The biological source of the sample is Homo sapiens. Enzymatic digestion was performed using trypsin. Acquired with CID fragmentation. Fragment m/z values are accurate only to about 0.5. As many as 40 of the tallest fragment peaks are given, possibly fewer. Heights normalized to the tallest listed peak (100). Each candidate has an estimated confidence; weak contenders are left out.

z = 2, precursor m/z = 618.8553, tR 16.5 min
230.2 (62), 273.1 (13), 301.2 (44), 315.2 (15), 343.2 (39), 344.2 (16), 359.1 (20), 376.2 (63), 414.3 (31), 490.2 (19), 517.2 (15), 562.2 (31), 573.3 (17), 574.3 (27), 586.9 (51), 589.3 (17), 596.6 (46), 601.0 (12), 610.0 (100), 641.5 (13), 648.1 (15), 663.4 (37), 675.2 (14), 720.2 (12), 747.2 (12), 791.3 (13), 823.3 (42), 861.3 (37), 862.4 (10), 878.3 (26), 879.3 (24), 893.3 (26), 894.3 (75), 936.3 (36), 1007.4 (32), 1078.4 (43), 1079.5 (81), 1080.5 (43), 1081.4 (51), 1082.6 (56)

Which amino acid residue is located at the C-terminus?
K (lysine).

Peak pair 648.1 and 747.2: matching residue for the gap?
With a residue mass of 99.1, valine (V) matches the gap of 99.1.

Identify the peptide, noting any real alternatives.
#1 (+229.16)-ESAMVNK(+229.16) - 0.95

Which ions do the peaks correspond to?
359.1 b1, 376.2 y1, 490.2 y2, 517.2 b3, 589.3 y3, 610.0 precursor-H2O++, 648.1 b4, 720.2 y4, 747.2 b5, 791.3 y5, 861.3 b6, 862.4 b6 isotope, 878.3 y6

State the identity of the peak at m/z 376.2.
The identity of the m/z 376.2 peak is y1: the last residue (K), charge 1+.

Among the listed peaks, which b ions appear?
b1, b3, b4, b5 and b6.

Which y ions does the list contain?
y1, y2, y3, y4, y5 and y6.

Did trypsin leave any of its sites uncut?
Missed sites: 0.